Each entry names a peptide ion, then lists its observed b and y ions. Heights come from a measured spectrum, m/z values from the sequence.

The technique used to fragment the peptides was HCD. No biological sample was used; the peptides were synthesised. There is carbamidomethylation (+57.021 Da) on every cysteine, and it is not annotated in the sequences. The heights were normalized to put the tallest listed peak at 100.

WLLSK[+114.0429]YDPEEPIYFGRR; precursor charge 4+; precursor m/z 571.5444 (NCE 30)
175.119 2 y1
300.171 10 b2
349.690 1 y5^2+
413.255 2 b3
421.888 21 y10^3+
454.759 15 y7^2+
500.287 1 b4
510.761 2 b7^2+
519.280 12 y8^2+
583.801 11 y9^2+
595.297 4 y13^3+
623.809 3 b9^2+
624.308 12 y14^3+
632.328 100 y10^2+
662.002 9 y15^3+
689.841 11 y11^2+
698.373 1 y5
699.697 2 y16^3+
771.373 20 y12^2+
892.442 3 y13^2+
908.510 1 y7
935.958 8 y14^2+
992.500 1 y15^2+

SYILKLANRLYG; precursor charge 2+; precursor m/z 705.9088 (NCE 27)
251.103 61 b2
364.187 84 b3
467.777 15 y8^2+
477.271 17 b4
524.319 18 y9^2+
580.861 23 y10^2+
586.861 15 b10^2+
622.331 18 y5
668.393 12 b11^2+
693.368 41 y6
718.450 20 b6
806.452 100 y7
934.547 53 y8
1047.631 33 y9

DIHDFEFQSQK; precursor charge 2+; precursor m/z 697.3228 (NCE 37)
147.113 54 y1
229.118 3 b2
275.171 21 y2
362.203 91 y3
366.177 100 b3
481.204 97 b4
490.262 24 y4
583.267 49 y9^2+
624.270 3 b10^2+
628.273 39 b5
637.330 43 y5
639.809 1 y10^2+
757.315 87 b6
766.373 19 y6
904.384 25 b7
913.441 39 y7
1028.468 53 y8
1032.442 7 b8
1119.474 2 b9
1165.527 9 y9

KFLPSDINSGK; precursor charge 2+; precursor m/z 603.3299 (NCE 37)
147.113 11 y1
204.134 8 y2
276.171 10 b2
291.166 13 y3
389.255 21 b3
405.209 26 y4
409.206 11 y8^2+
518.293 16 y5
633.320 8 y6
688.366 2 b6
720.352 12 y7
817.405 100 y8
930.489 30 y9
1077.557 10 y10

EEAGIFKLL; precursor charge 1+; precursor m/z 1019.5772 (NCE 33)
245.186 5 y2
259.092 29 b2
330.130 22 b3
373.281 60 y3
387.151 100 b4
500.235 65 b5
520.349 46 y4
647.304 18 b6
690.455 6 y6
761.492 9 y7
775.398 19 b7
888.483 96 b8

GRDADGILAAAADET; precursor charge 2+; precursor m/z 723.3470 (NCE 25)
120.066 7 y1
249.108 26 y2
364.135 26 y3
399.709 13 b8^2+
435.172 20 y4
435.227 53 b9^2+
470.746 100 b10^2+
506.209 18 y5
506.265 73 b11^2+
515.221 22 b5
541.783 26 b12^2+
572.242 4 b6
577.246 28 y6
599.297 38 b13^2+
648.284 18 y7
663.818 23 b14^2+
685.326 57 b7
761.368 15 y8
798.410 62 b8
869.448 77 b9
940.485 81 b10
1011.522 63 b11
1082.559 48 b12
1197.586 32 b13
1326.628 3 b14